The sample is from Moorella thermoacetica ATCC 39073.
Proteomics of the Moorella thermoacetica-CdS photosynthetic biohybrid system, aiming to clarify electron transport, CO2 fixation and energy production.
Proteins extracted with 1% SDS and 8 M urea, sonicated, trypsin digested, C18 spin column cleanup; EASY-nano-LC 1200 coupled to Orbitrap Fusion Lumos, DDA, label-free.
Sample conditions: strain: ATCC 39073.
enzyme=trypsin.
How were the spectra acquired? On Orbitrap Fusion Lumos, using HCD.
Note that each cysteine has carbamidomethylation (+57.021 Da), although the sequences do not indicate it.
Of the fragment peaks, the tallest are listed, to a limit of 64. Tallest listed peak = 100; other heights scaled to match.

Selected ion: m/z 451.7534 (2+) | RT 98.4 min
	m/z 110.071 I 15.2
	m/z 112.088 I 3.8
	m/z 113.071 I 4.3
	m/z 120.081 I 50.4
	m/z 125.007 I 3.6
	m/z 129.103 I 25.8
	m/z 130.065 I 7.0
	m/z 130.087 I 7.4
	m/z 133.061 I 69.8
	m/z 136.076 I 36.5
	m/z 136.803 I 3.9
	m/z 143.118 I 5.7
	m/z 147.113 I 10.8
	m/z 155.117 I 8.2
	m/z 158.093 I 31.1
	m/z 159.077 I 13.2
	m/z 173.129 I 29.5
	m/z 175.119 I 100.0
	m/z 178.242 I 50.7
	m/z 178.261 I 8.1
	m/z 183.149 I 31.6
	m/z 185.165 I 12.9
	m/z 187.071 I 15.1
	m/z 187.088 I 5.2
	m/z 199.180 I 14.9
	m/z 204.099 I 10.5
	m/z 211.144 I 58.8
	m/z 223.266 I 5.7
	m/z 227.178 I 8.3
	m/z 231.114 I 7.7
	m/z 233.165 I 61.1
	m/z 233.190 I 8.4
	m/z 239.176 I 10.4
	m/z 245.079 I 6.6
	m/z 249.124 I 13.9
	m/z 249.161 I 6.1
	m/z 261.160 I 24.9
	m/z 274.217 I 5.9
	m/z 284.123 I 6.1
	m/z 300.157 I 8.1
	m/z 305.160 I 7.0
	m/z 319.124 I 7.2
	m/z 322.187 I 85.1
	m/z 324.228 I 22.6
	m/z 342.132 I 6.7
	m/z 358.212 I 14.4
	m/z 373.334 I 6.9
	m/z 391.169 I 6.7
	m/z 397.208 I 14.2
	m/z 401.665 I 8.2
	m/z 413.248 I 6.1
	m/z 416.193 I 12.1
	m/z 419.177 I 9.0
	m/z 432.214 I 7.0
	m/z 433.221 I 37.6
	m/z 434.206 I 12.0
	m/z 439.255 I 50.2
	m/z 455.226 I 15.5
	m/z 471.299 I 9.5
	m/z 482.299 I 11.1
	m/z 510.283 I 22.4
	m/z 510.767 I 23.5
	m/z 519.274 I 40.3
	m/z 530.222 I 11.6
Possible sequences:
  LFPLIDAN	0.70
  LFPIIDAN	0.25
The sequence fits with Ile and with Leu.
Peak labels (first sequence):
y1: 133.061
a2: 233.165
imm. F: 120.081
int. PLID: 439.255
b2: 261.160
int. PLI: 324.228
y2-NH3: 187.071
b3: 358.212
y2: 204.099
b4: 471.299
int. IDA: 300.157
y3: 319.124
y4: 432.214